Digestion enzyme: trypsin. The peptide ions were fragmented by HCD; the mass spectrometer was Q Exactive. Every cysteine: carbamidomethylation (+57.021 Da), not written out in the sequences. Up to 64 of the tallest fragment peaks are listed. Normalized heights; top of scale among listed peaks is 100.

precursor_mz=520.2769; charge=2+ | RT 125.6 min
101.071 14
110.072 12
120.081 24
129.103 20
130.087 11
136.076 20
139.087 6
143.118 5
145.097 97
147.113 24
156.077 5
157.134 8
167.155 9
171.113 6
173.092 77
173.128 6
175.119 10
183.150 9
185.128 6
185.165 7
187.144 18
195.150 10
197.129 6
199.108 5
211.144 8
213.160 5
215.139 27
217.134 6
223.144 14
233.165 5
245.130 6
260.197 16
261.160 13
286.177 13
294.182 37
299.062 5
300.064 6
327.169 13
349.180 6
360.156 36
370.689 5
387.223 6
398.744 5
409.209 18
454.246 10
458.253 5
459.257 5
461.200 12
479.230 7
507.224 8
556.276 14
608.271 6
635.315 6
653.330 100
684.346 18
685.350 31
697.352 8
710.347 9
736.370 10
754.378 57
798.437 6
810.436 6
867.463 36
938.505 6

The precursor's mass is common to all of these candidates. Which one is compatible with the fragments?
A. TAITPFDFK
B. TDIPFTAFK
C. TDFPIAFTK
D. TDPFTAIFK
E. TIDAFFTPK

A. A count of matched b and y ions gives 12 for A, 3 for B, 3 for C, 4 for D and 3 for E.

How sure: very strong, 99%
Ions assigned:
* 147.113 = y1
* 294.182 = y2
* 409.209 = y3
* 556.276 = y4
* 653.330 = y5
* 327.169 = y5++
* 754.378 = y6
* 867.463 = y7
* 938.505 = y8
* 173.092 = b2
* 286.177 = b3
* 387.223 = b4
* 129.103 = y1-H2O
* 130.087 = y1-NH3
* 635.315 = y5-H2O
* 736.370 = y6-H2O
* 145.097 = a2
* 157.134 = int AI-CO
* 171.113 = int TP-CO
* 185.128 = int AI
* 187.144 = int IT-CO
* 197.129 = int IT-H2O
* 199.108 = int TP
* 215.139 = int IT
* 217.134 = int PF-CO
* 245.130 = int PF
* 360.156 = int PFD
* 459.257 = int ITPF
* 461.200 = int TPFD
* 507.224 = int PFDF
* 120.081 = Imm-F